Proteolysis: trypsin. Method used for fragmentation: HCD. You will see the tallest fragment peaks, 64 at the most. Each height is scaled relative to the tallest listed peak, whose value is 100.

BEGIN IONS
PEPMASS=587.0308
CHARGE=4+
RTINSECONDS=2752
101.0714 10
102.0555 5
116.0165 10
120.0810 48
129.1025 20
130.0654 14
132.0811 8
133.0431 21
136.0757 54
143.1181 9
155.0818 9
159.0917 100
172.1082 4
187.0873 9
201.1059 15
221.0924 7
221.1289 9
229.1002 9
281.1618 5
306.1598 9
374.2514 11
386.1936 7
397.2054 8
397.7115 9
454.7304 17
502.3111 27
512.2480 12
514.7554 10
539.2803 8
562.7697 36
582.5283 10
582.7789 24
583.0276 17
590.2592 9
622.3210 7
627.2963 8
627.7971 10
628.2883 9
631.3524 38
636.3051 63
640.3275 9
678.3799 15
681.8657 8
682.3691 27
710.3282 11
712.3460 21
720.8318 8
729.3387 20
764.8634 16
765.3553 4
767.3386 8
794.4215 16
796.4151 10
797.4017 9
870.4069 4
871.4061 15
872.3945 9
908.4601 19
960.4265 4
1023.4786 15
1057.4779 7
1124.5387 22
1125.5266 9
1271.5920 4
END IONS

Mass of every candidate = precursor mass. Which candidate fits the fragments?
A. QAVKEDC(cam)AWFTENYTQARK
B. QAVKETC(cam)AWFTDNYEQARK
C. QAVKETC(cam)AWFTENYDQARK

Option: B; peptide: QAVKETC(cam)AWFTDNYEQARK.

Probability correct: 0.99
Marked peaks:
374.2514 y3
502.3111 y4
631.3524 y5
794.4215 y6
397.7115 y6^2+
908.4601 y7
454.7304 y7^2+
1023.4786 y8
512.2480 y8^2+
1124.5387 y9
562.7697 y9^2+
1271.5920 y10
636.3051 y10^2+
729.3387 y11^2+
764.8634 y12^2+
129.1025 y1-H2O
627.2963 y10-H2O^2+
627.7971 y10-NH3^2+
720.8318 y11-NH3^2+
281.1618 b3-H2O
539.2803 b5-NH3
640.3275 b6-NH3
870.4069 b8-H2O
871.4061 b8-NH3
1057.4779 b9-NH3
710.3282 b12-H2O^2+
767.3386 b13-H2O^2+
101.0714 a1
172.1082 a2
582.5283 parent-H2O^4+
582.7789 parent-NH3^4+
102.0555 immonium E
120.0810 immonium F
133.0431 immonium C(cam)
136.0757 immonium Y
159.0917 immonium W
583.0276 parent-NH3^4+ iso1